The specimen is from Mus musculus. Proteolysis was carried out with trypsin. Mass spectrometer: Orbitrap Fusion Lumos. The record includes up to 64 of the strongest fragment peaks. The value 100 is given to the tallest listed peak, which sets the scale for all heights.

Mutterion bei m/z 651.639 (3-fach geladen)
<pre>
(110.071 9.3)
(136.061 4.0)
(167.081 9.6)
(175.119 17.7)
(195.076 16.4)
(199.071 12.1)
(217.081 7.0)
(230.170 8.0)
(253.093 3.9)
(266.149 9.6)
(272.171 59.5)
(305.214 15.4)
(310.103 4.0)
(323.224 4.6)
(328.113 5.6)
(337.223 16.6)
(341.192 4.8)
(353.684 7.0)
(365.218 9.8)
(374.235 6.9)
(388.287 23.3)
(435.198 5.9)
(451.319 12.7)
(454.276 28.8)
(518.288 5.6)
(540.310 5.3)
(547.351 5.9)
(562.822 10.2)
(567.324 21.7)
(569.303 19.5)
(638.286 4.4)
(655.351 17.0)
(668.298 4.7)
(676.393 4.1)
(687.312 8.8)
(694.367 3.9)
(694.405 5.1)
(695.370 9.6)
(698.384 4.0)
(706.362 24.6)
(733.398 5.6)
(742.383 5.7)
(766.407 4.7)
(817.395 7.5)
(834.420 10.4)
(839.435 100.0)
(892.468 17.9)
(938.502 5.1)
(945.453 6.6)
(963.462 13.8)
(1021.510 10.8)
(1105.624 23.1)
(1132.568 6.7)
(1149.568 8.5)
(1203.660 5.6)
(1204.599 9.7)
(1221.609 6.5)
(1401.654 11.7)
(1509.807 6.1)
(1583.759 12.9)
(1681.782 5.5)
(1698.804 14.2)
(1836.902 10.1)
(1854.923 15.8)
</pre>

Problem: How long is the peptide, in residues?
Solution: It contains 13 residues.

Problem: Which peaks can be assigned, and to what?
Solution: 175.119 -> y1, 272.171 -> y2, 217.081 -> b2, 892.468 -> b5, 1021.510 -> b6, 1149.568 -> b7, 1401.654 -> b9, 341.192 -> y3-98, 454.276 -> y4-98, 569.303 -> y5-98, 706.362 -> y6-98, 353.684 -> y6-98^2+, 834.420 -> y7-98, 963.462 -> y8-98, 698.384 -> y9-98^2+, 1509.807 -> y10-98, 199.071 -> b2-18, 328.113 -> b3-18, 1583.759 -> b11-98, 676.393 -> internal ENK(+304.21), 110.071 -> H immonium, 305.214 -> cleaved tag

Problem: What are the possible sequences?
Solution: (+42.01)-SSENK(+304.21)EQHDLS(+79.97)PR - 0.99

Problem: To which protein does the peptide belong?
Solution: Sulfate transporter (Slc26a2, Q62273), residues 2 to 14.